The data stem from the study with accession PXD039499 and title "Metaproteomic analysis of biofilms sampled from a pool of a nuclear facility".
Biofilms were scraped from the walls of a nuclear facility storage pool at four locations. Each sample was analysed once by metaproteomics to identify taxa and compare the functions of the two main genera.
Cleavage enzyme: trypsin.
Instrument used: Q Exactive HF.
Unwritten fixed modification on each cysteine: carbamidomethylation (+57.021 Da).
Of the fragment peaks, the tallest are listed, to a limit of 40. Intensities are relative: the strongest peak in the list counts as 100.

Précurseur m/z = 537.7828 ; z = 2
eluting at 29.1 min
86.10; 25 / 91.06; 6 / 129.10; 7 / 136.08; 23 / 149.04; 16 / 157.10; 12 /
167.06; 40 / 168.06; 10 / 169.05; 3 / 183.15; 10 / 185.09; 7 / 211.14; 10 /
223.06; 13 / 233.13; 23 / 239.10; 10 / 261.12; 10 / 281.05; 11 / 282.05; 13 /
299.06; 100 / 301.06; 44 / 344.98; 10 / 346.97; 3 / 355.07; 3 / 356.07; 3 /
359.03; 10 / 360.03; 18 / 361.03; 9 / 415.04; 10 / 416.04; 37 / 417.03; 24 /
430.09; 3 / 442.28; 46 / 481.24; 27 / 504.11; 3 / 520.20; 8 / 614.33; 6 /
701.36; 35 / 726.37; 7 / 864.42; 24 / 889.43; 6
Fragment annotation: 86.10 -> immonium L/I, 136.08 -> immonium Y, 183.15 -> a2, 211.14 -> b2, 442.28 -> y4, 481.24 -> y9^2, 520.20 -> int(PYSGD), 614.33 -> y6, 701.36 -> y7, 864.42 -> y8
Proposed peptide: LPYSGDPVAR
Conf.: 99%
Elemental formula: C48H75N13O15 | Error: +0.5 ppm | Share of listed intensity explained: 31% | Residues the ladder does not order: G5-D6, P7-R10